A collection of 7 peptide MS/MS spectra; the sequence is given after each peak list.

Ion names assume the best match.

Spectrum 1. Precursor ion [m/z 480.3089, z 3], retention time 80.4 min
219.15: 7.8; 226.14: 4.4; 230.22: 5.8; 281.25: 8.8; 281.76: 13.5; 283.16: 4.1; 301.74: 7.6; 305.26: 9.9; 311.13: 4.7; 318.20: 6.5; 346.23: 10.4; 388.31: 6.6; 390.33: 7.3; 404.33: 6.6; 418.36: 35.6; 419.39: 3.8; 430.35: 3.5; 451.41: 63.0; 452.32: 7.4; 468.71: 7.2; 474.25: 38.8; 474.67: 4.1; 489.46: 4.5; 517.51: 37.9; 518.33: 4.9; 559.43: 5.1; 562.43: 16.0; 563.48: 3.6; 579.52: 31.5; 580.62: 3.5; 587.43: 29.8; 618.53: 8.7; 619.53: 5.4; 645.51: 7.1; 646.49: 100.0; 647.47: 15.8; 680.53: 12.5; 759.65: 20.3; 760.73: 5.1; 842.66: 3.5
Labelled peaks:
390.33  a1
418.36  b1
419.39  b1 M+1
451.41  y1
452.32  y1 M+1
474.25  precursor-H2O+++
489.46  a2
517.51  b2
518.33  b2 M+1
562.43  y2-NH3
563.48  y2-NH3 M+1
579.52  y2
580.62  y2 M+1
618.53  a3
646.49  b3
647.47  b3 M+1
680.53  y3
759.65  b4
760.73  b4 M+1
842.66  b5-H2O
Likeliest peptide: (tmtpro)-LVELTQK(tmtpro) (very strong, 99%)
Precursor neutral mass: 1437.905 Da

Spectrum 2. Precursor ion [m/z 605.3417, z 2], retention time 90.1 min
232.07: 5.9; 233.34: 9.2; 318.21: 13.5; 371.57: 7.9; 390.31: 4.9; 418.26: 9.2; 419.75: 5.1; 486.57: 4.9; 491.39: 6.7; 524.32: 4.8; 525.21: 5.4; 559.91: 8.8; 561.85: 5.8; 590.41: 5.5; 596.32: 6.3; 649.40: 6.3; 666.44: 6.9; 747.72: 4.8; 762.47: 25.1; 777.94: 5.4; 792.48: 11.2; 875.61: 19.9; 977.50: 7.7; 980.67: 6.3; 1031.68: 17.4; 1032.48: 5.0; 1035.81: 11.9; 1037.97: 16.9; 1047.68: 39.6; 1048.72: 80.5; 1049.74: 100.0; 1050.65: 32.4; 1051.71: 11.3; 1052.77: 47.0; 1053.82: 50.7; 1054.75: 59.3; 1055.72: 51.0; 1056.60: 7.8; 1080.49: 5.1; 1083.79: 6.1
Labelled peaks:
318.21  y2-NH3
390.31  a1
418.26  b1
596.32  precursor-H2O++
649.40  b3
762.47  b4
792.48  y6
875.61  b5
1035.81  b6
Likeliest peptide: (tmtpro)-LAC(cam)LLC(cam)R (strong, 90%)
Precursor neutral mass: 1208.669 Da

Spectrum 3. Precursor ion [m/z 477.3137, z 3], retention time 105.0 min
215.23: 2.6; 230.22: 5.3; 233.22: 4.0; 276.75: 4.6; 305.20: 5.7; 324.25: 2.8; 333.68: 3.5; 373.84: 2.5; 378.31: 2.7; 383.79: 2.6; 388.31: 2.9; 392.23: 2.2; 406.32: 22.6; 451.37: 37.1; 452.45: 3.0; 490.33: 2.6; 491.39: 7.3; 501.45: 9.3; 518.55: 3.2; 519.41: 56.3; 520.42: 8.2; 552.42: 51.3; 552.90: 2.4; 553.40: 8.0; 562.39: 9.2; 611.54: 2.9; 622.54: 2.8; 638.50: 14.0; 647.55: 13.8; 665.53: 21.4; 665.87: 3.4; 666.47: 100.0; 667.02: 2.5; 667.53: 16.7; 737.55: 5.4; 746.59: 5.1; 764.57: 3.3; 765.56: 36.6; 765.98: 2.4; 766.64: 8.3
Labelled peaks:
276.75  y2++
378.31  a1
406.32  b1
451.37  y1
452.45  y1 M+1
490.33  b6++
491.39  a2
501.45  b2-H2O
519.41  b2
520.42  b2 M+1
552.42  y2
638.50  a3
647.55  y3-H2O
665.53  y3
666.47  b3
746.59  y4-H2O
764.57  y4
765.56  b4
Likeliest peptide: (tmtpro)-TIFVLTK(tmtpro) (very strong, 99%)
Protein match: Dynamin-like GTPase OPA1, mitochondrial (OPA1, O60313) | Position in protein: 462-468 | Precursor neutral mass: 1428.919 Da

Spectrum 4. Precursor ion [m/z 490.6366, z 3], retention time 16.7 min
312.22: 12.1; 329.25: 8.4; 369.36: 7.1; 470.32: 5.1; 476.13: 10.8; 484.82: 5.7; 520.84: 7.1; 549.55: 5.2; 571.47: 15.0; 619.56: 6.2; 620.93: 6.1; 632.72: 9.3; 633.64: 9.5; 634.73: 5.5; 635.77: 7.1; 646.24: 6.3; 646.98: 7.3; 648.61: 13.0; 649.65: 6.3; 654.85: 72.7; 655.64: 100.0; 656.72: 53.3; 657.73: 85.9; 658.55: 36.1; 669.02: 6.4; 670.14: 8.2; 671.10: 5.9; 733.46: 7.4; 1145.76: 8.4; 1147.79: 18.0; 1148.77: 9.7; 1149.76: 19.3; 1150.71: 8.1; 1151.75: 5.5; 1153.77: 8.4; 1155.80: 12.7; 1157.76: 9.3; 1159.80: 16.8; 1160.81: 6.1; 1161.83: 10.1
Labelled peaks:
312.22  y3-NH3
329.25  y3
369.36  b1++
470.32  b3++
484.82  precursor-H2O+++
520.84  b4++
571.47  b5++
648.61  b7++
733.46  y7
Likeliest peptide: (tmtpro)-K(tmtpro)TTTTPGR (strong, 90%)
Protein match: High mobility group protein HMG-I/HMG-Y (HMGA1, P17096) | Position in protein: 74-81 | Precursor neutral mass: 1468.888 Da

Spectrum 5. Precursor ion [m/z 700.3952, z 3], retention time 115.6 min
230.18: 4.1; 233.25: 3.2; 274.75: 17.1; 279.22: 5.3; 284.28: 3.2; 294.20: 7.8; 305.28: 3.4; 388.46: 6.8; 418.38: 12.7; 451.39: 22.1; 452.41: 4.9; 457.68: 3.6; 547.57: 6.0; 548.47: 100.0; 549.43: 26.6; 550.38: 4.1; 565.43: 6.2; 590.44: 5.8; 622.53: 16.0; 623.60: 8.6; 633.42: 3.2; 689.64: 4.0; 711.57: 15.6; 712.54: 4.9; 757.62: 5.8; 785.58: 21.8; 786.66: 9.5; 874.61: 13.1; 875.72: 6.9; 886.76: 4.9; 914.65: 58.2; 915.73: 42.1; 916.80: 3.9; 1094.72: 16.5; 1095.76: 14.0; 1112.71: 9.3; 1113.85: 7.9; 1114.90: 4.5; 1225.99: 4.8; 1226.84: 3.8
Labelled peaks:
274.75  y2++
418.38  b1
451.39  y1
452.41  y1 M+1
548.47  y2
549.43  y2 M+1
565.43  b2
622.53  b3
623.60  b3 M+1
711.57  y3
712.54  y3 M+1
757.62  a4
785.58  b4
786.66  b4 M+1
874.61  y4
875.72  y4 M+1
914.65  b5
915.73  b5 M+1
1094.72  b7-H2O
1095.76  b7-H2O M+1
1112.71  b7
1113.85  b7 M+1
Likeliest peptide: (tmtpro)-LFGYEPTIYYPK(tmtpro) (very strong, 99%)
Protein match: NAD(P)H-hydrate epimerase (NAXE, Q8NCW5) | Position in protein: 133-144 | Precursor neutral mass: 2098.164 Da

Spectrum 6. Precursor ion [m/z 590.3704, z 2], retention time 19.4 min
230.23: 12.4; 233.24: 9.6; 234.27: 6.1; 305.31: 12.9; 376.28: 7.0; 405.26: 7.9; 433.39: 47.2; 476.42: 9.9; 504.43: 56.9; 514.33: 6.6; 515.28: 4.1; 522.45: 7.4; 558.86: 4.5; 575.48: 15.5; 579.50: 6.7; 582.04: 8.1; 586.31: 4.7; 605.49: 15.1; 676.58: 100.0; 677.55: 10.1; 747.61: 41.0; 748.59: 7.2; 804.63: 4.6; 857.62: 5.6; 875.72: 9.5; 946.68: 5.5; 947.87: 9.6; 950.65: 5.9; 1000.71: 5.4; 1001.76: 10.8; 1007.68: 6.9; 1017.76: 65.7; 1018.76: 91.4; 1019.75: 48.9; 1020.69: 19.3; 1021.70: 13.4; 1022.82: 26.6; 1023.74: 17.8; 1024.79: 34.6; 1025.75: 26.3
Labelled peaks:
376.28  b1
405.26  a2
433.39  b2
476.42  a3
504.43  b3
522.45  y2
579.50  y3
676.58  y4
677.55  y4 M+1
747.61  y5
748.59  y5 M+1
804.63  y6
Likeliest peptide: (tmtpro)-AGAPGK(tmtpro)A (very strong, 99%)
Protein match: Prefoldin subunit 6 (PFDN6, O15212) | Position in protein: 123-129 | Precursor neutral mass: 1178.726 Da

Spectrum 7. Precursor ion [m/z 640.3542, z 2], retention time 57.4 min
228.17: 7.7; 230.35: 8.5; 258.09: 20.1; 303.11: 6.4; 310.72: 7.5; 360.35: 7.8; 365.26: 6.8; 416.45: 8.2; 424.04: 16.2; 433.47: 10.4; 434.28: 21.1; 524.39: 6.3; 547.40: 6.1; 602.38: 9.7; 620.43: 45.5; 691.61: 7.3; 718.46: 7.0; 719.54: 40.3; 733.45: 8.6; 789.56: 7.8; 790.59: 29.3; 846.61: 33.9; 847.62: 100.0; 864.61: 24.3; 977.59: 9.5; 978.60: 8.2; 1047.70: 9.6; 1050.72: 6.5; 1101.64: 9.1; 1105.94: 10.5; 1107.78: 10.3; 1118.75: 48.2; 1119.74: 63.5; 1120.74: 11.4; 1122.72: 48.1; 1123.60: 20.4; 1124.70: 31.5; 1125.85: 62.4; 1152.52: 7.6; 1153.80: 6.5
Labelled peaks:
303.11  y2
416.45  y3
424.04  y7++
434.28  b1
547.40  b2
602.38  y5
718.46  b4-NH3
733.45  y6
846.61  y7
864.61  b5
977.59  b6
Likeliest peptide: (tmtpro)-ELMGELQR (strong, 90%)
Protein match: E3 ubiquitin-protein ligase TRIM32 (TRIM32, Q13049) | Position in protein: 158-165 | Precursor neutral mass: 1278.694 Da

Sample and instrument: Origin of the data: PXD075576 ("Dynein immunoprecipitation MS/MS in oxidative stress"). This sample is of Homo sapiens origin. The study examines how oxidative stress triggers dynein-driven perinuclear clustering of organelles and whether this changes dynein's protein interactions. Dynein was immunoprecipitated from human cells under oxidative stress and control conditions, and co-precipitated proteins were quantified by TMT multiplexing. Enzymatic digestion was performed using trypsin. Run on Orbitrap Eclipse, fragmented with HCD. Fragments were measured at unit resolution, so match them within 0.5 m/z.